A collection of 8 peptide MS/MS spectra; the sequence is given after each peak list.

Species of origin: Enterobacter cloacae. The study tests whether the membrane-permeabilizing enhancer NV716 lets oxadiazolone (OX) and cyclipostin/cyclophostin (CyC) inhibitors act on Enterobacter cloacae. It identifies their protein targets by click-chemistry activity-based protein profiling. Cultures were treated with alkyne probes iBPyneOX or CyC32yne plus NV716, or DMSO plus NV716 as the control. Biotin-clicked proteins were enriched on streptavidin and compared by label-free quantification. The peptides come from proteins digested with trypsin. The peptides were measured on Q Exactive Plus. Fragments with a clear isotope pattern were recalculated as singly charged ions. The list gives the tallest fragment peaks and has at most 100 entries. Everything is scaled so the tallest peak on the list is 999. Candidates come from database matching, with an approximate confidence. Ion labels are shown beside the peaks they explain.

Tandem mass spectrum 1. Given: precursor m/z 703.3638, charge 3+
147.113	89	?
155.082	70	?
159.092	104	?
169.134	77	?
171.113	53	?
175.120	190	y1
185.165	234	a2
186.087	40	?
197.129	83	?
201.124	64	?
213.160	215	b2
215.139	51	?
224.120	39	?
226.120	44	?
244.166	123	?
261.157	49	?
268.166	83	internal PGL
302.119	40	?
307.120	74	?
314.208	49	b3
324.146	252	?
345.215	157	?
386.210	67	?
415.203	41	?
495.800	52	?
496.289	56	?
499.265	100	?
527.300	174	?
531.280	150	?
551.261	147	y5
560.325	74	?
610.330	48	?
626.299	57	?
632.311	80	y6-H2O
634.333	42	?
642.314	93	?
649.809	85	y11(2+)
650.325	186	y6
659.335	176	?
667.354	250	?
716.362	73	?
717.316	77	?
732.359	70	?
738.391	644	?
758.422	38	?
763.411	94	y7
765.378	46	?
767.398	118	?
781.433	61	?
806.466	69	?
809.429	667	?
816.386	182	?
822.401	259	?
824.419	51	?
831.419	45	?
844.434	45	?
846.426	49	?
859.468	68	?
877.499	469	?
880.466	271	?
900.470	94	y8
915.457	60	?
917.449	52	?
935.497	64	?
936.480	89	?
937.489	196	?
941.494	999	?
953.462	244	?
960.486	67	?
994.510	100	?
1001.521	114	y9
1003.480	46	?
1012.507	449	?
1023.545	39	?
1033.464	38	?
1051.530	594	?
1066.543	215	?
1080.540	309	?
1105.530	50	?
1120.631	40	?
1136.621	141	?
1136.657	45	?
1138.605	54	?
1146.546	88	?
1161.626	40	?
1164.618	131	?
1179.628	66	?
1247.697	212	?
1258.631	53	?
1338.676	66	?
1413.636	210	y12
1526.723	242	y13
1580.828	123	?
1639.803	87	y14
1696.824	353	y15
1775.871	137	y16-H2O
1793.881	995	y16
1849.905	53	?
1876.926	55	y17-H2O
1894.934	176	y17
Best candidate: LVTPGLIDC[+57.0215]HTHLVFGGDR isolated at M+1
P(correct): 99%
Other candidates: none found
From protein: Imidazolonepropionase (hutI, A0A7H8UMK6)
Protein positions: 65-83
Precursor neutral mass: 2107.070 Da (M+1 peak)

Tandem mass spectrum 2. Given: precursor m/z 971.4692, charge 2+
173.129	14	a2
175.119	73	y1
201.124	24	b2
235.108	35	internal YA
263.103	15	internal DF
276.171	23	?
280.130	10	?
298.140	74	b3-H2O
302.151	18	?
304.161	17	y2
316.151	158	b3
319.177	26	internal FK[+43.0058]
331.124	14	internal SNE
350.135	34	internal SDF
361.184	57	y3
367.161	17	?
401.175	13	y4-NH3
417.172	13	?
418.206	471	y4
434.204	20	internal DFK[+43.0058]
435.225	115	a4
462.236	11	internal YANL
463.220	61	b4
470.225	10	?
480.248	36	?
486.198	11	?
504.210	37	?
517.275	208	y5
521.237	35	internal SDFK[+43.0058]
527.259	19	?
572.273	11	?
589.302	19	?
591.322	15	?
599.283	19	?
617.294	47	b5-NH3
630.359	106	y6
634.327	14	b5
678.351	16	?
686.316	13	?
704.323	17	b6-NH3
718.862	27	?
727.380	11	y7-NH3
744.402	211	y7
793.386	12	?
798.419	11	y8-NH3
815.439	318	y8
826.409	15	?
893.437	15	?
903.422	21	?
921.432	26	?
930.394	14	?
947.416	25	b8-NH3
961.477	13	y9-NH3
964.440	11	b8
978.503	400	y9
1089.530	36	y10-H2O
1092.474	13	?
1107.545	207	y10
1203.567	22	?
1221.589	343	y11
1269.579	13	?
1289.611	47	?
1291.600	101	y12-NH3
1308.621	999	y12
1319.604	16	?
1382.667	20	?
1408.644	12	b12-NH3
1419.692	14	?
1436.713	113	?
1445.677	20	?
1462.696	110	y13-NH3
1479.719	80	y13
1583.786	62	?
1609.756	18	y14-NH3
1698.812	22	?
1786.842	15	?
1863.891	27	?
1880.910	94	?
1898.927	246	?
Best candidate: LSDFK[+43.0058]SNEYANLVGGER
P(correct): 90%
Other candidates: none found
Precursor neutral mass: 1940.924 Da

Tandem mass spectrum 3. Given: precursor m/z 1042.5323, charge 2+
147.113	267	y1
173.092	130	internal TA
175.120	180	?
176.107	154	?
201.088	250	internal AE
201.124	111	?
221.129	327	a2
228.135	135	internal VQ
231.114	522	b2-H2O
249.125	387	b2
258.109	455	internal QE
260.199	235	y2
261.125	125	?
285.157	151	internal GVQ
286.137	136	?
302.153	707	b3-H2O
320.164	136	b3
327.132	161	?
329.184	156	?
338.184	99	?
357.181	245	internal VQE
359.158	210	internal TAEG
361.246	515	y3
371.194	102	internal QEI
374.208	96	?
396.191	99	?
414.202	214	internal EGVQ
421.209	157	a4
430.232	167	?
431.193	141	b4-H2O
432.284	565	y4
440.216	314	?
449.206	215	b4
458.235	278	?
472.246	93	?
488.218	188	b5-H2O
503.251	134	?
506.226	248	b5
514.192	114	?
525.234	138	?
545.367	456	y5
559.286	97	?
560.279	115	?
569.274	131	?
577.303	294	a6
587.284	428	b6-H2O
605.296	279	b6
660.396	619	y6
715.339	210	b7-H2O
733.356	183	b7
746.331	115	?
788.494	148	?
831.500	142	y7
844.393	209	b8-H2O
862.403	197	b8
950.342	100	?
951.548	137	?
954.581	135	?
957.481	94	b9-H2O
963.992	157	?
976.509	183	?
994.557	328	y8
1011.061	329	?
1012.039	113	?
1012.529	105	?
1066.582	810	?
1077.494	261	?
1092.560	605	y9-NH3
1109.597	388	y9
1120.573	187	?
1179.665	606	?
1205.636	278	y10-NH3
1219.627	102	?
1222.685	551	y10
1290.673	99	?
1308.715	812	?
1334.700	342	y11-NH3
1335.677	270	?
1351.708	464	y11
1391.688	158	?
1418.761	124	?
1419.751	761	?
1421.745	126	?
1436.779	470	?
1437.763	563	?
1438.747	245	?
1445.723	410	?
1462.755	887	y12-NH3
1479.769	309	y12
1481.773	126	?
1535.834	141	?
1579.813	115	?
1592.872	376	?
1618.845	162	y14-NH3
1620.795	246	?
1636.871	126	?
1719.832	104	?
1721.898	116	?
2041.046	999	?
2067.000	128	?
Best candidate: FTAEGVQEIDYK[+43.0058]DIATLK
P(correct): 90%
Other candidates: none found
From protein: Small ribosomal subunit protein bS18 (rpsR, A0A0M7F250)
Protein positions: 13-30
Precursor neutral mass: 2083.050 Da

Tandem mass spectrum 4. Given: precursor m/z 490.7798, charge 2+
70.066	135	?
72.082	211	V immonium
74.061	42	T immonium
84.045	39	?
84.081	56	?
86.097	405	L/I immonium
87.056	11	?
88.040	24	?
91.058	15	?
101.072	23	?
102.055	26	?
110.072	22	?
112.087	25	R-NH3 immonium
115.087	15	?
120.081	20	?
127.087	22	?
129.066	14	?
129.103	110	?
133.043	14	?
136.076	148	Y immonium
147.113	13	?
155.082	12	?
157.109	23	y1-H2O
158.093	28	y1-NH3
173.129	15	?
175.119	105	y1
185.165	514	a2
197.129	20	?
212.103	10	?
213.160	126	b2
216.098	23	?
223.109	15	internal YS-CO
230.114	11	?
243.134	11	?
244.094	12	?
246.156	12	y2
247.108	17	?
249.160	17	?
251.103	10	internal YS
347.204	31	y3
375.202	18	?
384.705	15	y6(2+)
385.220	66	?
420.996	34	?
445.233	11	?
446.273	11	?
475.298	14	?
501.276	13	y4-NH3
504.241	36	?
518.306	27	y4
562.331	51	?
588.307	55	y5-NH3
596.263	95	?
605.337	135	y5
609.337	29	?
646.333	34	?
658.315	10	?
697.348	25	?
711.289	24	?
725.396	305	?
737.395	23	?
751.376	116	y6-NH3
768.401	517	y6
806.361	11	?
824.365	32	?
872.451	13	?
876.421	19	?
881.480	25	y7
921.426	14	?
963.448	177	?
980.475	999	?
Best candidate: VIYSK[+43.0058]TAR
P(correct): 90%
Other candidates: none found
Precursor neutral mass: 979.545 Da

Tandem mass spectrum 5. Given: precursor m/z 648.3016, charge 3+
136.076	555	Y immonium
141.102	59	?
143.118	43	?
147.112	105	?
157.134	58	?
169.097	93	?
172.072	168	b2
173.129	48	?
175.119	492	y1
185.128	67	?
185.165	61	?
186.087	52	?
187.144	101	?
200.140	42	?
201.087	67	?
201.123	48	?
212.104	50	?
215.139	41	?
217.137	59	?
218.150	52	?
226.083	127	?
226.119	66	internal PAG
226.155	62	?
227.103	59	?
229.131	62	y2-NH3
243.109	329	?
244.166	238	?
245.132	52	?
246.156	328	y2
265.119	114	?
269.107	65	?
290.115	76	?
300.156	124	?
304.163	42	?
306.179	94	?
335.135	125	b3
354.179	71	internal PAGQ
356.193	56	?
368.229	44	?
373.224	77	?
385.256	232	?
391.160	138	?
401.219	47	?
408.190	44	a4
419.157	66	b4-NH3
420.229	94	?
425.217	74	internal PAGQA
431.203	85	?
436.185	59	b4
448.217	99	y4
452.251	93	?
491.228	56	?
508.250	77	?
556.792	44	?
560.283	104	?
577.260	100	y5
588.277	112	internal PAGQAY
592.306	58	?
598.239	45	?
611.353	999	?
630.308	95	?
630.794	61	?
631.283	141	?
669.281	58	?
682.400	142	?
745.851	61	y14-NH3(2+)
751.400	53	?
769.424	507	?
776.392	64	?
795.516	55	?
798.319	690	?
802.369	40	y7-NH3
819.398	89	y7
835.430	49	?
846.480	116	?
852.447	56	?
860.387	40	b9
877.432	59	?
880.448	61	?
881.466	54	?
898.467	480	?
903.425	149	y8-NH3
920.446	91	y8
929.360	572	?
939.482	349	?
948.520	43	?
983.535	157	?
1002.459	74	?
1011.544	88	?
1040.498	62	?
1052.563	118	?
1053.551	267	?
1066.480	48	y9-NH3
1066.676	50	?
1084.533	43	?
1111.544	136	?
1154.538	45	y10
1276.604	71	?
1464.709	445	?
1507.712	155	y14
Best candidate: GNYTPAGQAYTK[+43.0058]AESDAR
P(correct): 85%
Other candidates: none of these [15%]
Precursor neutral mass: 1941.883 Da

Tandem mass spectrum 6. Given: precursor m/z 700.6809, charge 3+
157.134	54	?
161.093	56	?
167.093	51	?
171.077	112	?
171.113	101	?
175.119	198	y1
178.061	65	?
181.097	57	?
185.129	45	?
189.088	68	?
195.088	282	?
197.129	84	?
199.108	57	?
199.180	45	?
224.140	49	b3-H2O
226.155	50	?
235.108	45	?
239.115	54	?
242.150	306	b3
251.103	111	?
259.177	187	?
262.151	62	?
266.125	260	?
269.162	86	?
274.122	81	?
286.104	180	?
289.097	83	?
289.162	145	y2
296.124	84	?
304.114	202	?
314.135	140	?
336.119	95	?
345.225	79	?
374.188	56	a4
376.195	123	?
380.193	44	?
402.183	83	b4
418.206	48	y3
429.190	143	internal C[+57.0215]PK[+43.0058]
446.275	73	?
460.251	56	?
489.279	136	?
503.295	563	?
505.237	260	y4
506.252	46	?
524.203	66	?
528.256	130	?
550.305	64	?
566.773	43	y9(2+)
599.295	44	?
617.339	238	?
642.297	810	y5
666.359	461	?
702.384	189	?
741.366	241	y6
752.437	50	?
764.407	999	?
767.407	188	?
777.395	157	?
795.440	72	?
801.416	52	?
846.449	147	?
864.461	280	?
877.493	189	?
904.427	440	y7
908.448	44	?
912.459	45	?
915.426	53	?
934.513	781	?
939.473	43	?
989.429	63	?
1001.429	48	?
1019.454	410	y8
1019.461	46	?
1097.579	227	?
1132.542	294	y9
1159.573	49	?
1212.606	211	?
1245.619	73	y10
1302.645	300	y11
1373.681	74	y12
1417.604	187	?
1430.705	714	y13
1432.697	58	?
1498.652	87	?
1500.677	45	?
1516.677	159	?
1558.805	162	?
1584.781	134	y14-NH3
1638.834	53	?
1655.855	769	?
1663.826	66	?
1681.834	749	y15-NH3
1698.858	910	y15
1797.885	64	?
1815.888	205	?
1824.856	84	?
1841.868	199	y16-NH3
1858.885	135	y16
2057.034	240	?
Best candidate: GALC[+57.0215]PK[+43.0058]GAGLLDYVHSENR
P(correct): 90%
Other candidates: none found
Precursor neutral mass: 2099.021 Da

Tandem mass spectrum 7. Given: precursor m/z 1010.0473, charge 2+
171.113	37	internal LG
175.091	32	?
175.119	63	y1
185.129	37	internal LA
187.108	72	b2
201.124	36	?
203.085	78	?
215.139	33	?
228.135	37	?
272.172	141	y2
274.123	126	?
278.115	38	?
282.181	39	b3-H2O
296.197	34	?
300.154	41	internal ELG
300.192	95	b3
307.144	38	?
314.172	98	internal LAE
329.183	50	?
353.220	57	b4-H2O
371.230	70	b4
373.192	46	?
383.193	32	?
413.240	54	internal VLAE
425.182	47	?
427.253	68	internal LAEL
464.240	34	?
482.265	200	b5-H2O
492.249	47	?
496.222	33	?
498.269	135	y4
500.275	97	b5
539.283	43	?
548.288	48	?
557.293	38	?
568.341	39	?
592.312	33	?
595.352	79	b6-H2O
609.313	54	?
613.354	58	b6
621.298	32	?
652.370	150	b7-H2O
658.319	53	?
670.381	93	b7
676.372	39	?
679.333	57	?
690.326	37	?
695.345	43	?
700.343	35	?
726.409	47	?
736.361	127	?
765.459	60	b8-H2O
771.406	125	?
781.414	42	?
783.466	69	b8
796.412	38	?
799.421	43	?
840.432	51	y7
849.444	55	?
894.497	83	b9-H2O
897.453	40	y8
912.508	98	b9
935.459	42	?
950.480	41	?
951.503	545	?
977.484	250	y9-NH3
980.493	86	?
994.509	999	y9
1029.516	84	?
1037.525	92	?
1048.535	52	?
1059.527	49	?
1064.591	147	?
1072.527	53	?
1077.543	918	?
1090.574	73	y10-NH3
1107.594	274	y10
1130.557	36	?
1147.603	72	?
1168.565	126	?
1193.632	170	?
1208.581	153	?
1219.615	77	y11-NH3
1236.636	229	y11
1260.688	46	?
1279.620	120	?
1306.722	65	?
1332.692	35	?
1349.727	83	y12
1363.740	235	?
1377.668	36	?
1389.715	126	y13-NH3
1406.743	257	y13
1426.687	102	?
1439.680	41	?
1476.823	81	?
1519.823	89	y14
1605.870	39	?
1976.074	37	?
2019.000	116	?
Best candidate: SVLAELGLELPGGNK[+43.0058]PEPR
P(correct): 90%
Other candidates: none found
Precursor neutral mass: 2018.080 Da

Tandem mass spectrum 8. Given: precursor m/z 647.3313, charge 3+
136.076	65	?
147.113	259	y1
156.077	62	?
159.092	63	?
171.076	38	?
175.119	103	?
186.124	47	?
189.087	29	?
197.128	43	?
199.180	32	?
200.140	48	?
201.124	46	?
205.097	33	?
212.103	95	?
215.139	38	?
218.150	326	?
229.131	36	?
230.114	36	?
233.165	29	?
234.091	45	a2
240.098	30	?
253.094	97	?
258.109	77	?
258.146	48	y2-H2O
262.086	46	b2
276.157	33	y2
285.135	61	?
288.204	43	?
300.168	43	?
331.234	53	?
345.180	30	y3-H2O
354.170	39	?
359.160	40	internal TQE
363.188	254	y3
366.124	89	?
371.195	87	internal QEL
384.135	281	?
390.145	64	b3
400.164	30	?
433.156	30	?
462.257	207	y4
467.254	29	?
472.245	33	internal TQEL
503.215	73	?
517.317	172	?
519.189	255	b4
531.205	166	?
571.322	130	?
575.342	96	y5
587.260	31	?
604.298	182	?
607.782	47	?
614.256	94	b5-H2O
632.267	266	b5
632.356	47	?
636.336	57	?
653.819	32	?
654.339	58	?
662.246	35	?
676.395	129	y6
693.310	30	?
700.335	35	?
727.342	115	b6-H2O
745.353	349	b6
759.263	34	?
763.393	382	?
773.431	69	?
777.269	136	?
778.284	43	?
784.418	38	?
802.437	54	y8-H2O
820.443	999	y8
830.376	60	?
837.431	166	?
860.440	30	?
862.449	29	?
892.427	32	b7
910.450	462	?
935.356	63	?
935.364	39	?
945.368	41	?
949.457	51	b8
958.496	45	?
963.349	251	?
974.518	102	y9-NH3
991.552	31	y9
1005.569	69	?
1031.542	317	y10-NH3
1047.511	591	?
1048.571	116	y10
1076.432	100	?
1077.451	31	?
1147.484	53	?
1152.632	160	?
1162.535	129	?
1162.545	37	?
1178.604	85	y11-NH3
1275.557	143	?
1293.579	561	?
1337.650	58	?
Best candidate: C[+57.0215]TQELLFGK[+43.0058]GSTIVSEK
P(correct): 90%
Other candidates: none found
Precursor neutral mass: 1938.972 Da